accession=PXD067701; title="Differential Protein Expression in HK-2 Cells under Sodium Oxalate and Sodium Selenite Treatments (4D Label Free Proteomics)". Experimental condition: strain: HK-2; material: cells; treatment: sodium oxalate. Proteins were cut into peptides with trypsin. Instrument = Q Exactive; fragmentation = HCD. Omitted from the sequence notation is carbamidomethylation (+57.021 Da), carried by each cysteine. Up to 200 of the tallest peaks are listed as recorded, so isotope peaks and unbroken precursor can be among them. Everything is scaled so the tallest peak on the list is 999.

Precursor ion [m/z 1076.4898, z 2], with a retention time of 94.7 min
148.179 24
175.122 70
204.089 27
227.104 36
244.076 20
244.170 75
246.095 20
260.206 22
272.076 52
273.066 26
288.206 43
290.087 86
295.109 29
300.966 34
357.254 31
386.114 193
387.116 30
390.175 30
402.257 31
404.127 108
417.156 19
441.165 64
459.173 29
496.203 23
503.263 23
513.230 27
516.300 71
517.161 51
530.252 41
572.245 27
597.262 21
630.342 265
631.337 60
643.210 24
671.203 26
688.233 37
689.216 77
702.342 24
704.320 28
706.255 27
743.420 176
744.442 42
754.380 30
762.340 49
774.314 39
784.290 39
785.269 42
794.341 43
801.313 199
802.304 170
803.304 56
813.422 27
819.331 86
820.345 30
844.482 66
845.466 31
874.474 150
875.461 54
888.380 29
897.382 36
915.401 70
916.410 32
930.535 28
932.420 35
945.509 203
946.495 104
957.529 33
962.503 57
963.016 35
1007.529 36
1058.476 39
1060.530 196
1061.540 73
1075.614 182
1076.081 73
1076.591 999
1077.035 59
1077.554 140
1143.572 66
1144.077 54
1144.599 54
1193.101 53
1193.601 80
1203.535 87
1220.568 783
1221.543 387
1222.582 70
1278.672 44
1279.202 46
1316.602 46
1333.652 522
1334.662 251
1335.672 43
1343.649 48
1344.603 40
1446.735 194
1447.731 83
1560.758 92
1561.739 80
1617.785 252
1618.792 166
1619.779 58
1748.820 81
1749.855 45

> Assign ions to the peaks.
m/z 175.122: y1 +R
m/z 288.206: y2 +L
m/z 402.257: y3 +N
m/z 516.300: y4 +N
m/z 630.342: y5 +N
m/z 743.420: y6 +I
m/z 874.474: y7 +M
m/z 945.509: y8 +A
m/z 1060.530: y9 +D
m/z 1220.568: y10 +C
m/z 1333.652: y11 +I
m/z 1446.735: y12 +L
m/z 1560.758: y13 +N
m/z 1617.785: y14 +G
m/z 1748.820: y15 +M
m/z 290.087: b2 +EC
m/z 404.127: b3 +N
m/z 819.331: b7
m/z 932.420: b8 +I
m/z 1203.535: y10-NH3
m/z 1316.602: y11-NH3
m/z 272.076: b2-H2O
m/z 386.114: b3-H2O
m/z 517.161: b4-H2O
m/z 688.233: b6-H2O
m/z 689.216: b6-NH3
m/z 801.313: b7-H2O
m/z 802.304: b7-NH3
m/z 246.095: int NM
m/z 387.116: b3-H2O isotope
m/z 803.304: b7-NH3 isotope
m/z 1061.540: y9 isotope
m/z 1334.662: y11 isotope
m/z 1335.672: y11 2nd isotope
m/z 1447.731: y12 isotope
m/z 1618.792: y14 isotope

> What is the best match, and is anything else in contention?
ECNMGNLICDAMINNNLR, 0.99